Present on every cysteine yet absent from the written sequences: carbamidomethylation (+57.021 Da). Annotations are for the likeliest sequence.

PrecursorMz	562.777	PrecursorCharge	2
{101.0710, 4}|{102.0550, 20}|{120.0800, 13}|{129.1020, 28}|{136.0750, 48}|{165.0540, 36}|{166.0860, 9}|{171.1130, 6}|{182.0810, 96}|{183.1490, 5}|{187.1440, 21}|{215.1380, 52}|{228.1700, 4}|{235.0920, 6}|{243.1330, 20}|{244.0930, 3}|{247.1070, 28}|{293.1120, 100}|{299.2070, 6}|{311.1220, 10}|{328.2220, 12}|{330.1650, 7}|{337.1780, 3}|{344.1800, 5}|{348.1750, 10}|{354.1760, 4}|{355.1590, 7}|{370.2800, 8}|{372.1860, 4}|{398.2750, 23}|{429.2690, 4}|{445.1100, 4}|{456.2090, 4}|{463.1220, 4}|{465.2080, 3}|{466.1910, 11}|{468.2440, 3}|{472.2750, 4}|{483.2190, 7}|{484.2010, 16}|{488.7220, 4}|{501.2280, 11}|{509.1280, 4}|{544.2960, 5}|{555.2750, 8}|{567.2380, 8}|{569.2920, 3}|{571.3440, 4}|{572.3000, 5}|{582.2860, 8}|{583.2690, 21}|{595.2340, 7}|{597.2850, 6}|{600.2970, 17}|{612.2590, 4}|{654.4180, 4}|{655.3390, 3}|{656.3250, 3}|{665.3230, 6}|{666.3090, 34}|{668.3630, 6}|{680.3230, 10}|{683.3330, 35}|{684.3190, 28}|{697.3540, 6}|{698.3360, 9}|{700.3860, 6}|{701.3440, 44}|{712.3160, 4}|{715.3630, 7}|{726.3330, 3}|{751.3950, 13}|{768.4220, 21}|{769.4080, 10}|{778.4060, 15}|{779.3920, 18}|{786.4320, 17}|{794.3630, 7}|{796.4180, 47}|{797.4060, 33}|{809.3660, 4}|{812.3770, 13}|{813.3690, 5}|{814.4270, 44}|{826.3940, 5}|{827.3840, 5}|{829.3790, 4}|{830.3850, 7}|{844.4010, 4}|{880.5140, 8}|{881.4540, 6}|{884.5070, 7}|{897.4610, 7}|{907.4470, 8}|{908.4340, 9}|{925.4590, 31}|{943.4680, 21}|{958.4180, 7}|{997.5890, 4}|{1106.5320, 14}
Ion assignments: y1 182.0810; y2 311.1220; y7 881.4540; b2 244.0930; b3 372.1860; b4 501.2280; b5 600.2970; b6 701.3440; b7 814.4270; b8 943.4680; y2-H2O 293.1120; b3-H2O 354.1760; b3-NH3 355.1590; b4-H2O 483.2190; b4-NH3 484.2010; b5-H2O 582.2860; b5-NH3 583.2690; b6-H2O 683.3330; b6-NH3 684.3190; b7-H2O 796.4180; b7-NH3 797.4060; b8-H2O 925.4590; a1 101.0710; a5 572.3000; a7 786.4320; internal-TL-CO 187.1440; internal-TL 215.1380; internal-LE 243.1330; internal-EVT 330.1650; internal-TLE 344.1800; immonium E 102.0550; immonium Y 136.0750
Proposed peptides:
  QDKEVTLEY | almost certain
Modified residues: none
From protein: RNA-binding protein 6 (RBM6, P78332)
Position in protein: 525-533
Measured neutral mass: 1123.539 Da
Residues whose order the peaks leave open: Q1-D2

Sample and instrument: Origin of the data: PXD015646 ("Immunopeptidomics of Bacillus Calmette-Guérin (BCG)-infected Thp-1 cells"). Sample details: organism: Homo sapiens infected with Mycobacterium bovis BCG; strain: THP-1; material: macrophage-like cells (PMA-differentiated); treatment: infection with BCG-GFP; extract: HLA class I-bound peptides (W6/32 immunoprecipitation); fraction: pooled odd HPLC fractions. These peptides were analyzed without prior protease digestion. Instrument = Orbitrap Fusion Lumos.